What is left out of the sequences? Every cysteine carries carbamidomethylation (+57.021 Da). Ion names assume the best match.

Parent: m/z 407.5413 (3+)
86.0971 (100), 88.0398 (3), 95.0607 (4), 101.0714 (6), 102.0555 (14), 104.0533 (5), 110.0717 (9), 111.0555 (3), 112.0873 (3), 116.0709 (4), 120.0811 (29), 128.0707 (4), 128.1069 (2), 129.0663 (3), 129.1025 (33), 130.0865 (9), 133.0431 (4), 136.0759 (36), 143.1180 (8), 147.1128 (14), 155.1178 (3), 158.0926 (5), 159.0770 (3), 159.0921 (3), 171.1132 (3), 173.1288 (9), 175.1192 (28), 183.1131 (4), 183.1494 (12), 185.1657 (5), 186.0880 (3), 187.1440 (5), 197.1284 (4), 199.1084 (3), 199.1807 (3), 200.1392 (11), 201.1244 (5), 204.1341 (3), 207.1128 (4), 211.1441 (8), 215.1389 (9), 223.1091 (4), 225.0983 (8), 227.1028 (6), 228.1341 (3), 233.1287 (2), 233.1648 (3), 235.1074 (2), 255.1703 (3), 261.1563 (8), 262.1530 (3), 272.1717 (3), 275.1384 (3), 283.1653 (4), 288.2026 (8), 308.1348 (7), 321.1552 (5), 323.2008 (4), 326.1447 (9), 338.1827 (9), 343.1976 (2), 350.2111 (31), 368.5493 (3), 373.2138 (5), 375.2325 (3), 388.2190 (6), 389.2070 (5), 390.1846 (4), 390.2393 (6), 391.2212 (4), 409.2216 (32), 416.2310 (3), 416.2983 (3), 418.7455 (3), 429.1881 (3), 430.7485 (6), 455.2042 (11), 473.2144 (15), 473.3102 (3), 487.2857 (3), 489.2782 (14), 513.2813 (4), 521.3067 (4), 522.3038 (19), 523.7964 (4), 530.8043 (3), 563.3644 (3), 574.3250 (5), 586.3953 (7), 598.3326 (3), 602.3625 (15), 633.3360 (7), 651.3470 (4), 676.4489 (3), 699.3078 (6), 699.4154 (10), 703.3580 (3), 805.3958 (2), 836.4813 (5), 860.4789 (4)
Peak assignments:
imm L/I: 86.0971
imm E: 102.0555
imm H: 110.0717
imm R-NH3: 112.0873
imm F: 120.0811
imm Y: 136.0759
y1-NH3: 158.0926
y1: 175.1192
int PE-CO: 199.1084
int AY-CO: 207.1128
b2: 225.0983
int PE: 227.1028
int AY: 235.1074
b3-H2O: 308.1348
y2-NH3: 321.1552
b3: 326.1447
y2: 338.1827
y3: 409.2216
b4-H2O: 455.2042
b4: 473.2144
y4: 522.3038
y5-H2O: 633.3360
y5: 651.3470
b6: 699.3078
Call: SHTFPELAYR (prob. 99%)
Mods: none; Formula: C56H81N15O16; From protein: Phenylalanine--tRNA ligase beta subunit (FARSB, Q9NSD9)

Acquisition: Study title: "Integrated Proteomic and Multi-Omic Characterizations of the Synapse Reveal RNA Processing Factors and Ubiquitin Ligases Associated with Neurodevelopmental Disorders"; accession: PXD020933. Species in the dataset: Homo sapiens and Mus musculus. Conditions of this sample: strain: hiPSC-derived induced neurons; material: induced neurons; time: 3 weeks; extract: postsynaptic density fraction. The digesting enzyme was trypsin. Recorded with HCD fragmentation (instrument: Q Exactive).